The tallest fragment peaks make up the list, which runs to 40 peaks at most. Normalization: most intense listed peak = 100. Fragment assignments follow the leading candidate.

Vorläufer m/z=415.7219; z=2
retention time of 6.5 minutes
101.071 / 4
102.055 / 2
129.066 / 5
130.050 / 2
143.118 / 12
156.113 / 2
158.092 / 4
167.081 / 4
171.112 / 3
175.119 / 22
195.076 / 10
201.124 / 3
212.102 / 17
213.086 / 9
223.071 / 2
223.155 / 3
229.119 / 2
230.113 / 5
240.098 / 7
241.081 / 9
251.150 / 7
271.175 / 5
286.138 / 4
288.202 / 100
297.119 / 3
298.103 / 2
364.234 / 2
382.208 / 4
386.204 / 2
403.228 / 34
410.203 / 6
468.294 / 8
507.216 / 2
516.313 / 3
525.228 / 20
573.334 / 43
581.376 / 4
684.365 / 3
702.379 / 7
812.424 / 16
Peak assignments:
101.07 a1
102.06 imm(E)
143.12 GL-28 internal
158.09 y1-17
171.11 GL internal
175.12 y1
201.12 LD-28 internal
229.12 LD internal
230.11 a2
240.10 b2-18
241.08 b2-17
271.18 y2-17
286.14 GLD internal
288.20 y2
297.12 b3-18
298.10 b3-17
386.20 y3-17
403.23 y3
410.20 b4-18
516.31 y4
525.23 b5-18
573.33 y5
684.37 y6-18
702.38 y6
Call: QEGLDLR
Probability correct: 99%
Modifications: none; Formula: C34H59N11O13; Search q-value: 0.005; Measured neutral mass: 829.429 Da; Residues the ladder does not order: none

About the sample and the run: The proteins were cleaved with trypsin. The mass spectrometer used for acquisition was Orbitrap Fusion Lumos.